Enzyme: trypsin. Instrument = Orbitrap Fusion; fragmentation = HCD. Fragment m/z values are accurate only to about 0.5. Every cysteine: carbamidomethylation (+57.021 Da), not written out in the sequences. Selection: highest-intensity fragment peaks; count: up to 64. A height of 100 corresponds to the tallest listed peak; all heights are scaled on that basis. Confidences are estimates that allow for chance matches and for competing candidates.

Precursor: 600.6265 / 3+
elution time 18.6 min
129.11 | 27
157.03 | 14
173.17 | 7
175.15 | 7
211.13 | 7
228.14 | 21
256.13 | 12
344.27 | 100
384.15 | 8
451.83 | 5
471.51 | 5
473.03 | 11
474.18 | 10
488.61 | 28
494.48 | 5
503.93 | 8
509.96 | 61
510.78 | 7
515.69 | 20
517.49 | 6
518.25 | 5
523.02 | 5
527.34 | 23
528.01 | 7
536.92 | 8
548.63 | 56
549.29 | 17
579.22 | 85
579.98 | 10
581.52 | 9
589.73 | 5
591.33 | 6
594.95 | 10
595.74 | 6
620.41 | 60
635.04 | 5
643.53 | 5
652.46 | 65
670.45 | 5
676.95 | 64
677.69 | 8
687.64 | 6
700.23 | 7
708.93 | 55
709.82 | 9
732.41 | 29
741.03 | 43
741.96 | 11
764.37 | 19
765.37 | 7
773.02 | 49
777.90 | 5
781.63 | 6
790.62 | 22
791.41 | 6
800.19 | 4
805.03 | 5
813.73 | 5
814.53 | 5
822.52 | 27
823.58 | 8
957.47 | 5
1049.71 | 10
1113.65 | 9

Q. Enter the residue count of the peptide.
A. It contains 16 residues.

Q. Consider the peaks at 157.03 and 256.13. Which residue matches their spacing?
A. A difference of 99.10 is observed; it matches valine (V), residue mass 99.07.

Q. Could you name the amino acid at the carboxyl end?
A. R = arginine.

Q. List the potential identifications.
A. GVVQIM(+15.99)HGCDGRPTTR (99%)

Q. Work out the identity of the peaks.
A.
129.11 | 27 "a2"
157.03 | 14 "b2"
173.17 | 7 "n/a"
175.15 | 7 "y1"
211.13 | 7 "n/a"
228.14 | 21 "a3"
256.13 | 12 "b3"
344.27 | 100 "y6++"
384.15 | 8 "b4"
451.83 | 5 "n/a"
471.51 | 5 "n/a"
473.03 | 11 "y12+++ or y8-H2O++"
474.18 | 10 "n/a"
488.61 | 28 "n/a"
494.48 | 5 "n/a"
503.93 | 8 "n/a"
509.96 | 61 "y9++ or y13-H2O+++"
510.78 | 7 "n/a"
515.69 | 20 "y13+++"
517.49 | 6 "n/a"
518.25 | 5 "n/a"
523.02 | 5 "n/a"
527.34 | 23 "n/a"
528.01 | 7 "n/a"
536.92 | 8 "n/a"
548.63 | 56 "y14+++ or b10-H2O++"
549.29 | 17 "n/a"
579.22 | 85 "y10++"
579.98 | 10 "n/a"
581.52 | 9 "n/a"
589.73 | 5 "n/a"
591.33 | 6 "n/a"
594.95 | 10 "p-H2O+++"
595.74 | 6 "n/a"
620.41 | 60 "n/a"
635.04 | 5 "n/a"
643.53 | 5 "n/a"
652.46 | 65 "y11++"
670.45 | 5 "y6-NH3"
676.95 | 64 "n/a"
677.69 | 8 "n/a"
687.64 | 6 "n/a"
700.23 | 7 "n/a"
708.93 | 55 "y12++"
709.82 | 9 "n/a"
732.41 | 29 "n/a"
741.03 | 43 "n/a"
741.96 | 11 "n/a"
764.37 | 19 "n/a"
765.37 | 7 "n/a"
773.02 | 49 "y13++"
777.90 | 5 "n/a"
781.63 | 6 "n/a"
790.62 | 22 "n/a"
791.41 | 6 "n/a"
800.19 | 4 "n/a"
805.03 | 5 "n/a"
813.73 | 5 "n/a"
814.53 | 5 "n/a"
822.52 | 27 "y14++"
823.58 | 8 "n/a"
957.47 | 5 "n/a"
1049.71 | 10 "n/a"
1113.65 | 9 "b10"